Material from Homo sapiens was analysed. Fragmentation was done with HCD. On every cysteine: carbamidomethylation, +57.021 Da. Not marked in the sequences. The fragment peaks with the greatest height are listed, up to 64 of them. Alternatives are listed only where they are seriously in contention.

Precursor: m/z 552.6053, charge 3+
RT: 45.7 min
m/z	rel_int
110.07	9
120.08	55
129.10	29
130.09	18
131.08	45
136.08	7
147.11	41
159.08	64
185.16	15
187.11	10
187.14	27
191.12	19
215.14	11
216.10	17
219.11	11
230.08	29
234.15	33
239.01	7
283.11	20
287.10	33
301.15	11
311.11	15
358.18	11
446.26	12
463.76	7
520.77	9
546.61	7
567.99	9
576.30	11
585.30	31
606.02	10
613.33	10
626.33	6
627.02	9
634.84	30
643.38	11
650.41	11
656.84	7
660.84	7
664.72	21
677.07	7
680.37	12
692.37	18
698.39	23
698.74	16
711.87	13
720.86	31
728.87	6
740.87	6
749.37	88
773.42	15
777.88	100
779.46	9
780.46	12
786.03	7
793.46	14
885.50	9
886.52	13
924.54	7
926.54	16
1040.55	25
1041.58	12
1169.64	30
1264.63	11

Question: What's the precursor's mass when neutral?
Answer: The neutral mass is 1654.794 Da, from (m/z − 1.00728) × 3.

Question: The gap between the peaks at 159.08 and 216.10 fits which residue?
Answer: The spacing of 57.02 matches glycine (G), whose residue mass is 57.02.

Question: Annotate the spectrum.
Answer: 147.11 (y1+ +K) | 234.15 (y2+ +S) | 463.76 (y7++) | 1040.55 (y8+ +N) | 520.77 (y8++) | 585.30 (y9++ +E) | 634.84 (y10++ +V) | 720.86 (y12++ +GD) | 749.37 (y13++ +G) | 777.88 (y14++ +G) | 159.08 (b2+ +TG) | 216.10 (b3+ +G) | 129.10 (y1-H2O+) | 130.09 (y1-NH3+) | 626.33 (y10-NH3++) | 131.08 (a2+) | 230.08 (int(GGD)) | 287.10 (int(GGGD)) | 120.08 (imm F)

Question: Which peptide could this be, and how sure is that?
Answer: TGGGDVENFERLFSK (0.99)

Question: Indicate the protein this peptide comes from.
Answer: Alpha- and gamma-adaptin-binding protein p34 (AAGAB, Q6PD74), residues 254 to 268.

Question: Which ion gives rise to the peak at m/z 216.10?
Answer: It is b3+ at m/z 216.10: the first 3 residues (TGG), charge 1+.